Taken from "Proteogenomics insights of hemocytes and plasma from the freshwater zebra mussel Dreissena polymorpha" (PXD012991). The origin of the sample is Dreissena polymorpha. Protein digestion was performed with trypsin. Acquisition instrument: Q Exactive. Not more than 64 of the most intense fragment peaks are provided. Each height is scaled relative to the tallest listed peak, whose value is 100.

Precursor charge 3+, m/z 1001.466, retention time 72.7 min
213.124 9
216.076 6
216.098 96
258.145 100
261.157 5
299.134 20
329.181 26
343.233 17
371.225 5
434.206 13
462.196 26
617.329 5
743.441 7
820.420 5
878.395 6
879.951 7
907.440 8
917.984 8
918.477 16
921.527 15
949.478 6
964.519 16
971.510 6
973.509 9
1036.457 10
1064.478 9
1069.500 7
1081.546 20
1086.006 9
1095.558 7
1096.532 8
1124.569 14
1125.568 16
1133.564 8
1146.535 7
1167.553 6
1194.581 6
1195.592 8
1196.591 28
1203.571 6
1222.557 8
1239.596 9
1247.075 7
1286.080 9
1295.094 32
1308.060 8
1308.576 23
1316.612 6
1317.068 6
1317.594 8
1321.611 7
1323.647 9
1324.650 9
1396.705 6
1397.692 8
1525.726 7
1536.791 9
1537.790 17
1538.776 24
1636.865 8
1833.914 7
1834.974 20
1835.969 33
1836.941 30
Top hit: SGLIPSNYVEENMETVDC[+57.0215]PLHEAAK[+43.0058]R
Certainty: 25%
Competing matches: none of these 75%
Precursor neutral mass: 3001.376 Da
Peak identities: {"y5": 617.329, "y8": 964.519, "y9": 1124.569, "y10": 1239.596, "y17++": 1036.457, "y18++": 1086.006, "y22++": 1316.612, "b3": 258.145, "b4": 371.225, "y10-NH3": 1222.557, "y11-NH3": 1321.611, "y22-NH3++": 1308.060, "a4": 343.233, "internal-PSN": 299.134, "internal-PSNY": 462.196, "y9 13C": 1125.568}